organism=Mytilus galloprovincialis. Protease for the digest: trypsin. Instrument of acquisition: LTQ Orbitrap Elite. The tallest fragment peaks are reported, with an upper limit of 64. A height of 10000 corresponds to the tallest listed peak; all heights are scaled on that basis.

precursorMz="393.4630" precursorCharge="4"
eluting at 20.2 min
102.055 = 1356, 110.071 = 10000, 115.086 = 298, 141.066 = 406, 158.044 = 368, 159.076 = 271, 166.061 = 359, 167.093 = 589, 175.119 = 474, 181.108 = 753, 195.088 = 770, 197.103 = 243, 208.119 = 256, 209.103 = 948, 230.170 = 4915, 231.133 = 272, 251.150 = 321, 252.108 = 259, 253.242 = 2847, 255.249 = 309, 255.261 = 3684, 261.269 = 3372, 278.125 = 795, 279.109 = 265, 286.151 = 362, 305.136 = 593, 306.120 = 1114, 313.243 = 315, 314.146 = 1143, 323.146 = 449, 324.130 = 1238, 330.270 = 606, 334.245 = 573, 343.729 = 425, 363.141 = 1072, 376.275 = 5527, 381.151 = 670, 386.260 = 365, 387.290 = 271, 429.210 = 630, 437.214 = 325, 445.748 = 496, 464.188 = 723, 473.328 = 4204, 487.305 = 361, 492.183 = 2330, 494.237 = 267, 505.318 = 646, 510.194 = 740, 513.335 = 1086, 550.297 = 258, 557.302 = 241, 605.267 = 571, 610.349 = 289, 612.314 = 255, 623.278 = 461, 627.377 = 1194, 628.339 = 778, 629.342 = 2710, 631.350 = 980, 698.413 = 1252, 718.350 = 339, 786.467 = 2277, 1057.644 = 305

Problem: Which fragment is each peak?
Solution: 102.06 a1, 110.07 H immonium, 159.08 a2, 167.09 int. GH-CO, 181.11 int. HA-CO, 195.09 int. GH, 209.10 int. HA, 230.17 intact tag, 251.15 int. IH, 252.11 int. NH, 306.12 b3-H2O, 323.15 int. HAN, 324.13 b3, 363.14 b4-H2O, 376.28 y1, 381.15 b4, 437.21 b8++, 492.18 b5-H2O, 510.19 b5, 513.34 y2, 605.27 b6-H2O, 610.35 y3-NH3, 623.28 b6, 627.38 y3, 698.41 y4, 718.35 b7-H2O

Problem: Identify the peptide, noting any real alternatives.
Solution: EGHGELIHANHK(tmt)
Match confidence: 0.99